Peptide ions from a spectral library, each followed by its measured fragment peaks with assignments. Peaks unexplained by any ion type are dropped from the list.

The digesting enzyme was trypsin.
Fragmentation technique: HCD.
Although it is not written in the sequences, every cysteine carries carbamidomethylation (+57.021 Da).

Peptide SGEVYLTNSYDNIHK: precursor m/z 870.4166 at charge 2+
* 187.072(5) <internal GE>
* 229.119(8) <internal EV>
* 235.145(7) <internal VY-CO>
* 246.109(5) <a_3>
* 249.160(10) <internal YL-CO>
* 256.091(4) <b_3-H2O>
* 263.138(12) <internal VY>
* 266.161(13) <y_2-H2O>
* 274.104(100) <b_3>
* 277.154(8) <internal YL>
* 284.172(28) <y_2>
* 286.142(9) <internal GEV>
* 345.177(17) <a_4>
* 355.162(8) <b_4-H2O>
* 373.174(33) <b_4>
* 508.240(11) <a_5>
* 511.301(14) <y_4>
* 518.228(7) <b_5-H2O>
* 536.236(16) <b_5>
* 621.324(3) <a_6>
* 626.325(7) <y_5>
* 631.310(3) <b_6-H2O>
* 649.316(6) <b_6>
* 684.329(7) <y_11^2+>
* 732.357(4) <b_7-H2O>
* 789.396(11) <y_6>
* 876.422(21) <y_7>
* 973.440(5) <y_8-NH3>
* 990.466(24) <y_8>
* 1073.499(6) <y_9-H2O>
* 1074.491(14) <y_9-NH3>
* 1091.516(69) <y_9>
* 1187.579(8) <y_10-NH3>
* 1204.602(39) <y_10>
* 1349.656(6) <y_11-H2O>
* 1350.646(7) <y_11-NH3>
* 1367.666(35) <y_11>
* 1466.730(6) <y_12>
Probability: 99%

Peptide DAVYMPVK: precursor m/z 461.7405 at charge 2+
* 129.102(32) <y_1-H2O>
* 130.086(32) <y_1-NH3>
* 136.076(11) <imm Y>
* 147.113(100) <y_1>
* 159.077(10) <a_2>
* 169.061(4) <b_2-H2O>
* 187.071(7) <b_2>
* 258.145(28) <a_3>
* 286.140(3) <b_3>
* 343.235(12) <y_3>
* 474.277(3) <y_4>
* 637.339(6) <y_5>
Probability: 98%